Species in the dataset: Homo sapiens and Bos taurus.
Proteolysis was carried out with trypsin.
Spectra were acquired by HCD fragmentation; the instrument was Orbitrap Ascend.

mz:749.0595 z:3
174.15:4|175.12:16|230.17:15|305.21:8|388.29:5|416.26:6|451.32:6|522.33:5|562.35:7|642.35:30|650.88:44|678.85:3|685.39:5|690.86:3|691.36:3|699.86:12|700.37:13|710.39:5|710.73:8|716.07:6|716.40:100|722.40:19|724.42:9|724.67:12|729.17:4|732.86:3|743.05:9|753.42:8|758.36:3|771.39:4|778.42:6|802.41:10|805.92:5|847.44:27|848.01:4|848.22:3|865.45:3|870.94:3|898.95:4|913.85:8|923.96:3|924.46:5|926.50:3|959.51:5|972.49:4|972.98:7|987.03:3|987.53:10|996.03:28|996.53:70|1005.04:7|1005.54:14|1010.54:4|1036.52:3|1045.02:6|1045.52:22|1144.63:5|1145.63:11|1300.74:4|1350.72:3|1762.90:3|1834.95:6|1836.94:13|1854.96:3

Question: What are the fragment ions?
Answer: y1 +R = 175.12; y3 +QL = 416.26; y5 +PE = 642.35; y6 +E = 771.39; y8 +PK[+304.2071] = 1300.74; y8++ = 650.88; b2 +[+42.0106]-SK[+304.2071] = 562.35; b4 +SE = 778.42; b8++ = 802.41; y9-H3PO4++ = 685.39; b5-H3PO4 = 847.44; b8-H3PO4++ = 753.42; precursor-H3PO4+++ = 716.40; precursor-H2O+++ = 743.05; whole tag = 305.21

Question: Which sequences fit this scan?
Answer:
#1 [+42.0106]-SK[+304.2071]SES[+79.9663]PK[+304.2071]EPEQLR, probability 99%

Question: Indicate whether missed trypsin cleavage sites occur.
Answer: 2 found, after K2 and K7.

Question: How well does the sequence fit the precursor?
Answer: The m/z calculates to 749.0622, so the error is -3.6 ppm.

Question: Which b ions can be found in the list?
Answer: b2, b4 and b8.

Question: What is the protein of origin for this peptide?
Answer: Heterogeneous nuclear ribonucleoprotein A1 (HNRNPA1, P09651, Homo sapiens), residues 2 to 14; number of other genes with the same peptide: 3.